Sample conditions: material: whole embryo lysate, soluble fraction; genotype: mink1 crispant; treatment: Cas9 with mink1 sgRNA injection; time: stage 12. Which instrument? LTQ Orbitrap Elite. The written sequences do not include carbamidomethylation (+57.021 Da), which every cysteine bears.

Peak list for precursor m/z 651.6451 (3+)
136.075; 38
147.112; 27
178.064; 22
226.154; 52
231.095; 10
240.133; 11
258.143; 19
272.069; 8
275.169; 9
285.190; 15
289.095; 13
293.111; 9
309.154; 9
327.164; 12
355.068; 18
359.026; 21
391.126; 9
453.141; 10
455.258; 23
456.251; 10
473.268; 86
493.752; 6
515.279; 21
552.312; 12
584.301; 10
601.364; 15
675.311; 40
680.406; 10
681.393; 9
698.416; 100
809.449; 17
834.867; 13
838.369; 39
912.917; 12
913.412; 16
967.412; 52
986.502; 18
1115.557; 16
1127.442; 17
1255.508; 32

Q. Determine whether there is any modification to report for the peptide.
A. No, nothing to report.

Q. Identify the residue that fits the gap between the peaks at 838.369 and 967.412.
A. The gap is 129.043, which matches glutamate (E), residue mass 129.043.

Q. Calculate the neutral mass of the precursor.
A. The calculation (m/z − 1.00728) × 3 returns 1951.913 Da.

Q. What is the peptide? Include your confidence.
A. KGVTECYECQPKPTQK, 99%

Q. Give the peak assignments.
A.
  136.075 imm(Y)
  147.112 y1+
  226.154 internal PK
  231.095 internal TE
  258.143 b5++
  275.169 y2+
  285.190 b3+
  289.095 internal CQ
  293.111 internal YE
  309.154 internal PTQ-H2O
  327.164 internal PTQ
  391.126 internal TEC
  453.141 internal ECY
  455.258 y4-H2O+
  473.268 y4+
  493.752 y8++
  515.279 b5+
  552.312 internal PKPTQ
  601.364 y5+
  675.311 b6+
  680.406 y6-H2O+
  681.393 y6-NH3+
  698.416 y6+
  809.449 y7-NH3+
  834.867 y13++
  838.369 b7+
  912.917 y15++
  913.412 y15++ isotope
  967.412 b8+
  986.502 y8+
  1127.442 b9+
  1255.508 b10+